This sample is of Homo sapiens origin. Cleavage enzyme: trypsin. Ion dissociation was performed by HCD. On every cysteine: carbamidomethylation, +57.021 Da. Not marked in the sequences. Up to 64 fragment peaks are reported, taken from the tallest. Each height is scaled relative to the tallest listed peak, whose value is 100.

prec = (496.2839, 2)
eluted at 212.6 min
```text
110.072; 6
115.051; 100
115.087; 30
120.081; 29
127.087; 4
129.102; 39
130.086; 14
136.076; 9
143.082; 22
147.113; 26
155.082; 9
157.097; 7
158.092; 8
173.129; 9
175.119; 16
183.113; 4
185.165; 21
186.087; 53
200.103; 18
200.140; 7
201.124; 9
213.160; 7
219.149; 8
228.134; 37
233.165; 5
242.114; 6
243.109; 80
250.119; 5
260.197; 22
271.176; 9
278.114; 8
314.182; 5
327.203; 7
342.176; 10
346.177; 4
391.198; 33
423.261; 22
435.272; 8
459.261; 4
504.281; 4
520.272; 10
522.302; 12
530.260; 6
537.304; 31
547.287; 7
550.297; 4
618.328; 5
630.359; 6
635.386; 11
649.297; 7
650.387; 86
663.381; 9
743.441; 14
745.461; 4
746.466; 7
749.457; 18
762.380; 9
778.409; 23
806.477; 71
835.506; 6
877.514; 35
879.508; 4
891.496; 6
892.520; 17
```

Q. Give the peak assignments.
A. 147.113: y1 +K, 260.197: y2 +L, 423.261: y3 +Y, 537.304: y4 +N, 650.387: y5 +L, 749.457: y6 +V, 806.477: y7 +G, 877.514: y8 +A, 115.051: b1 +[+43.0058]-A, 186.087: b2 +A, 243.109: b3 +G, 342.176: b4 +V, 129.102: y1-H2O, 130.086: y1-NH3, 520.272: y4-NH3, 158.092: a2, 314.182: a4, 157.097: int(GV), 185.165: int(VL-CO), 200.140: int(LN-CO), 213.160: int(VL), 228.134: int(LN), 250.119: int(NY-CO), 278.114: int(NY), 327.203: int(VLN), 391.198: int(LNY), 504.281: int(LNYL), 136.076: Y immonium

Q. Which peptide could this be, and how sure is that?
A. [+43.0058]-AAGVLNYLK
Assignment confidence: almost certain, 99%